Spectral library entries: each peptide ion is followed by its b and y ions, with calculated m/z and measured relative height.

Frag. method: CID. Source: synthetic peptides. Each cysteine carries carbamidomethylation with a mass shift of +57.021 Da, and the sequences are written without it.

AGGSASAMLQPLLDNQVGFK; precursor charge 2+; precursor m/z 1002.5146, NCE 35
• 1130.620 → 999 y10
• 874.409 → 290 b10
• 1258.679 → 230 y11
• 1371.763 → 180 y12
• 746.350 → 110 b9
• 1502.804 → 90 y13
• 807.400 → 80 y7
• 692.373 → 60 y6
• 938.485 → 50 y18(2+)
• 1653.827 → 50 b17
• 920.484 → 40 y8
• 1197.630 → 40 b13
• 1573.841 → 40 y14
• 633.266 → 30 b8
• 971.461 → 30 b11
• 1312.657 → 30 b14
• 351.203 → 20 y3
• 502.226 → 20 b7
• 830.940 → 20 y15(2+)
• 1084.546 → 20 b12
• 1554.758 → 20 b16
• 1660.873 → 20 y15
• 1857.916 → 20 b19
• 450.271 → 10 y4
• 629.843 → 10 y11(2+)

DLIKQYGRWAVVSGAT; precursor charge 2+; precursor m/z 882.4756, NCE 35
• 822.946 → 999 b15(2+)
• 715.401 → 759 b12(2+)
• 1330.727 → 440 b11
• 665.867 → 300 b11(2+)
• 1231.658 → 250 b10
• 787.428 → 230 b14(2+)
• 1166.595 → 230 y11
• 1294.654 → 220 y12
• 1003.532 → 190 y10
• 758.917 → 180 b13(2+)
• 824.962 → 170 y15(2+)
• 1429.795 → 160 b12
• 974.542 → 130 b8
• 711.878 → 110 y13(2+)
• 616.333 → 100 b10(2+)
• 598.356 → 90 b5
• 1160.621 → 90 b9
• 761.419 → 70 b6
• 768.420 → 70 y14(2+)
• 434.225 → 60 y5
• 580.814 → 60 b9(2+)
• 1422.749 → 60 y13
• 342.202 → 50 b3
• 533.293 → 40 y6
• 946.510 → 40 y9
• 790.409 → 30 y8
• 335.156 → 20 y4
• 470.297 → 20 b4
• 487.775 → 20 b8(2+)
• 818.441 → 20 b7
• 502.270 → 10 y10(2+)
• 604.330 → 10 y7
• 1516.827 → 10 b13

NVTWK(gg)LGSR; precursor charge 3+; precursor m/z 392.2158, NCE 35
• 481.264 → 999 y7(2+)
• 319.172 → 310 y3
• 432.257 → 200 y4
• 214.119 → 170 b2
• 372.195 → 150 b5(2+)
• 428.737 → 80 b6(2+)
• 430.741 → 80 y6(2+)
• 337.701 → 60 y5(2+)
• 530.799 → 60 y8(2+)
• 216.632 → 30 y4(2+)
• 175.119 → 20 y1
• 262.151 → 20 y2
• 315.166 → 20 b3
• 457.248 → 20 b7(2+)
• 501.246 → 20 b4
• 674.394 → 20 y5

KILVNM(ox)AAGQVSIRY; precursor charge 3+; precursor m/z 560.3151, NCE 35
• 538.298 → 999 y4
• 749.432 → 829 b14(2+)
• 571.324 → 430 b11(2+)
• 637.367 → 390 y5
• 521.789 → 310 b10(2+)
• 822.447 → 250 y7
• 454.339 → 170 b4
• 451.266 → 160 y3
• 613.303 → 160 y11(2+)
• 662.838 → 130 y12(2+)
• 857.491 → 130 b8
• 338.182 → 120 y2
• 429.249 → 120 b8(2+)
• 393.731 → 110 b7(2+)
• 614.840 → 100 b12(2+)
• 671.382 → 100 b13(2+)
• 182.081 → 90 y1
• 765.425 → 80 y6
• 319.187 → 70 y5(2+)
• 411.727 → 70 y7(2+)
• 786.454 → 70 b7
• 893.484 → 70 y8
• 914.513 → 70 b9
• 355.270 → 60 b3
• 358.212 → 60 b6(2+)
• 1042.571 → 60 b10
• 383.216 → 50 y6(2+)
• 447.246 → 50 y8(2+)
• 457.760 → 40 b9(2+)
• 715.417 → 40 b6
• 719.380 → 40 y13(2+)
• 775.922 → 40 y14(2+)
• 482.764 → 30 y9(2+)
• 568.382 → 20 b5
• 227.673 → 10 b4(2+)
• 242.186 → 10 b2
• 269.653 → 10 y4(2+)
• 964.521 → 10 y9

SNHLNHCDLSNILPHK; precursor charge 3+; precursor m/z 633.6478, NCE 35
• 703.327 → 999 b6
• 759.860 → 579 b13(2+)
• 489.696 → 559 b8(2+)
• 546.238 → 559 b9(2+)
• 566.268 → 549 b5
• 808.468 → 450 y7
• 381.224 → 440 y3
• 646.775 → 410 b11(2+)
• 849.431 → 390 y14(2+)
• 589.754 → 350 b10(2+)
• 876.915 → 350 b15(2+)
• 780.901 → 340 y13(2+)
• 724.359 → 270 y12(2+)
• 494.309 → 260 y4
• 598.808 → 250 y10(2+)
• 721.436 → 240 y6
• 607.393 → 180 y5
• 921.552 → 160 y8
• 452.225 → 130 b4
• 667.338 → 130 y11(2+)
• 461.279 → 110 y8(2+)
• 978.385 → 110 b8
• 1036.579 → 110 y9
• 339.141 → 100 b3
• 432.182 → 80 b7(2+)
• 284.172 → 70 y2
• 404.737 → 70 y7(2+)
• 352.167 → 60 b6(2+)
• 518.793 → 60 y9(2+)
• 863.358 → 50 b7
• 1091.469 → 50 b9
• 226.616 → 40 b4(2+)
• 202.082 → 30 b2
• 906.452 → 30 y15(2+)
• 1196.609 → 30 y10
• 361.221 → 20 y6(2+)
• 1518.712 → 20 b13
• 283.638 → 10 b5(2+)
• 1178.501 → 10 b10

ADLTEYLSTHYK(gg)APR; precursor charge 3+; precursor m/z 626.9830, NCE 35
• 739.873 → 999 y11(2+)
• 790.397 → 709 y12(2+)
• 846.939 → 529 y13(2+)
• 675.352 → 500 y10(2+)
• 593.820 → 370 y9(2+)
• 537.278 → 360 y8(2+)
• 493.762 → 160 y7(2+)
• 401.203 → 80 b4
• 443.238 → 70 y6(2+)
• 806.393 → 70 b7
• 530.246 → 60 b5
• 585.347 → 60 y4
• 693.309 → 60 b6
• 904.452 → 60 y14(2+)
• 300.155 → 50 b3
• 343.209 → 50 y3
• 748.410 → 50 y5
• 804.389 → 50 b13(2+)
• 272.172 → 30 y2
• 374.709 → 30 y5(2+)
• 566.269 → 30 b10(2+)
• 768.870 → 30 b12(2+)
• 187.071 → 20 b2
• 893.425 → 10 b8

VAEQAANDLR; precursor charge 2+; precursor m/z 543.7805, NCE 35
• 588.310 → 999 y5
• 659.347 → 809 y6
• 517.273 → 500 y4
• 499.251 → 400 b5
• 458.728 → 380 y8(2+)
• 787.406 → 380 y7
• 403.230 → 210 y3
• 916.448 → 200 y8
• 428.214 → 170 b4
• 288.203 → 160 y2
• 570.288 → 150 b6
• 494.246 → 130 y9(2+)
• 300.155 → 120 b3
• 799.358 → 90 b8
• 171.113 → 80 b2
• 912.442 → 80 b9
• 175.119 → 60 y1
• 394.206 → 60 y7(2+)
• 684.331 → 50 b7
• 987.485 → 50 y9
• 330.177 → 20 y6(2+)